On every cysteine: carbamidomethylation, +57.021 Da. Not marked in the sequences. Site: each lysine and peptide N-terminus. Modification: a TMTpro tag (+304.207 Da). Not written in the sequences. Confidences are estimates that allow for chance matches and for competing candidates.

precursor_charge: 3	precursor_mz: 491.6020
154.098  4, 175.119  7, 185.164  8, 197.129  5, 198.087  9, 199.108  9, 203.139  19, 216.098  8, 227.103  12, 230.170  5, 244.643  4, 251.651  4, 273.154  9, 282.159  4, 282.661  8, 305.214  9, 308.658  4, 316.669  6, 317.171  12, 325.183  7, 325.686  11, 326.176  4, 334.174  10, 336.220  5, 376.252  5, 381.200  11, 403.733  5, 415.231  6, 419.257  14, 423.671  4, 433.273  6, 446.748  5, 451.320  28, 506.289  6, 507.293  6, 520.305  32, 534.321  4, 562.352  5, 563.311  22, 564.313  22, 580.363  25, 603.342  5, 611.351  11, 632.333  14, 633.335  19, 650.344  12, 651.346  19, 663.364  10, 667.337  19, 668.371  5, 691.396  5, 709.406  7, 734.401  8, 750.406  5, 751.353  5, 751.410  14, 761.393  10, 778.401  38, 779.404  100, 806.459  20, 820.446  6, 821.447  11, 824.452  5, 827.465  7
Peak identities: {"451.320": "y1", "580.363": "y2", "709.406": "y3", "806.459": "y4", "403.733": "y4^2+", "520.305": "b2", "667.337": "b3", "562.352": "y2-H2O", "691.396": "y3-H2O", "603.342": "b3-CH4SO", "305.214": "cleaved tag"}
Best candidate: SQM[Oxidation]PEEK, probability 0.98
Calculated mass: 1471.7838 Da
Mass error: +0.3 ppm
Backbone bonds with an ion: 5 of 6
Taxon: Mus musculus
Precursor neutral mass: 1471.784 Da
Residues whose order the peaks leave open: S1-Q2

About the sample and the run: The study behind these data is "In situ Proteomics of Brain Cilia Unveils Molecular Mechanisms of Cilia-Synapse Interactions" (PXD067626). The analysed material came from Mus musculus. Conditions of this sample: extract: streptavidin-enriched biotinylated proteins; fraction: fraction 3. Proteins were digested with trypsin. The fragments were produced by HCD.